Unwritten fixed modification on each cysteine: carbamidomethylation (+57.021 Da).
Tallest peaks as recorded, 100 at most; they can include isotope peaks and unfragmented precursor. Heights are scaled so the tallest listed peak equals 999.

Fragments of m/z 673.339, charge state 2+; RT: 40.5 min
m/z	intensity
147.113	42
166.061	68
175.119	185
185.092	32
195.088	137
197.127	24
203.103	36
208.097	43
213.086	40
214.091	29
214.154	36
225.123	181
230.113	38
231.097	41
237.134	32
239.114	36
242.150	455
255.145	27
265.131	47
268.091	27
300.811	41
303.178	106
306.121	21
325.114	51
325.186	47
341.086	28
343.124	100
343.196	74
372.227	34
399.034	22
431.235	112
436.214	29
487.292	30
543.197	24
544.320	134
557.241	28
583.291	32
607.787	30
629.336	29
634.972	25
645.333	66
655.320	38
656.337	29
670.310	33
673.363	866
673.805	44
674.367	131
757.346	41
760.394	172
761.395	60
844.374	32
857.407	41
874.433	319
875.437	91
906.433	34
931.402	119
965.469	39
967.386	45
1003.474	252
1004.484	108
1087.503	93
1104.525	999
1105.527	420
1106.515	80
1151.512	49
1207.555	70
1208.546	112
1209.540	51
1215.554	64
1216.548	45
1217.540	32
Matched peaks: 175.119 y1, 203.103 internal TE-CO, 213.086 internal TE-H2O, 214.154 a2, 225.123 b2-NH3, 230.113 internal QT, 231.097 internal TE, 242.150 b2, 303.178 y2, 325.186 b3-H2O, 343.196 b3, 431.235 y3, 544.320 y4, 607.787 y10-H2O++, 656.337 y5-NH3, 760.394 y6, 761.395 y6 isotope, 857.407 y7-NH3, 874.433 y7, 875.437 y7 isotope, 1003.474 y8, 1004.484 y8 isotope, 1087.503 y9-NH3, 1104.525 y9, 1105.527 y9 isotope, 1215.554 y10-NH3, 1216.548 y10-NH3 isotope
Candidates, best first: {"LQTENSELQQR": "99%"}
Mods: none
Formula: C54H92N18O22
Theoretical neutral mass: 1344.6634 Da
Backbone bonds with an ion: 8 of 10
Protein: General vesicular transport factor p115 (Uso1, P41542)
Organism: Rattus norvegicus
Observed mass: 1344.663 Da

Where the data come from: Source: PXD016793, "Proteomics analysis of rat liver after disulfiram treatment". This one is from Rattus norvegicus. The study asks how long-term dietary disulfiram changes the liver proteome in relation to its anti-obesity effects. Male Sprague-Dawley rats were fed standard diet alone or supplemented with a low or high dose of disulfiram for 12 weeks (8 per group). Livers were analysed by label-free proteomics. The sample: strain: Sprague-Dawley; material: liver; treatment: none (standard diet alone); dose: 0 mg/kg body weight; medium: standard diet; time: 12 weeks. The proteins were cleaved with trypsin. The measurements used Q Exactive as the mass spectrometer and HCD for fragmentation.